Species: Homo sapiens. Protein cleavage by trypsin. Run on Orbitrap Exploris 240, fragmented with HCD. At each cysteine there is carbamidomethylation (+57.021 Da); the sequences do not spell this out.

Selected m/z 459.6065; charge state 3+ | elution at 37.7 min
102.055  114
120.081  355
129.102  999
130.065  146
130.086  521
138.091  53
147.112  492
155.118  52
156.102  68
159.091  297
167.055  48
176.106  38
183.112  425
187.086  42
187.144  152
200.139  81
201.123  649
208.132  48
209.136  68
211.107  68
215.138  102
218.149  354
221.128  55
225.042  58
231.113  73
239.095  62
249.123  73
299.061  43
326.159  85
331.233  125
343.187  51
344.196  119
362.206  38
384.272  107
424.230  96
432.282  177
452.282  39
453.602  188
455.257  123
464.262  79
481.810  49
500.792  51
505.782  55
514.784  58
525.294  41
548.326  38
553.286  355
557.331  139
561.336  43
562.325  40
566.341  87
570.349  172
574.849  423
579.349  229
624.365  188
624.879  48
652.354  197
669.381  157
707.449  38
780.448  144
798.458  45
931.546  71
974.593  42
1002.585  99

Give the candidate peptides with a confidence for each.
* EVWRVKFTLAK 99%

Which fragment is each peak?
a1	102.055
immonium F	120.081
y1-H2O	129.102
y1-NH3	130.086
y1	147.112
immonium W	159.091
int TL-CO	187.144
y2-H2O	200.139
a2	201.123
y4-NH3^2	208.132
b2-H2O	211.107
int TL	215.138
y2	218.149
int FT-CO	221.128
int FT-H2O	231.113
int FT	249.123
y3	331.233
int WR	343.187
int FTL-H2O	344.196
int FTL	362.206
int RVK	384.272
y4	432.282
prec-H2O^3	453.602
b7-H2O^2	464.262
y8^2	481.810
b8-H2O^2	514.784
b4-H2O	553.286
y5-H2O	561.336
y5-NH3	562.325
y9-NH3^2	566.341
int WRVK	570.349
y9^2	574.849
y5	579.349
b5-H2O	652.354
y6	707.449
b6-H2O	780.448
b6	798.458

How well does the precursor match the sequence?
Since the calculated m/z is 459.6065, the error works out to 0.0 ppm.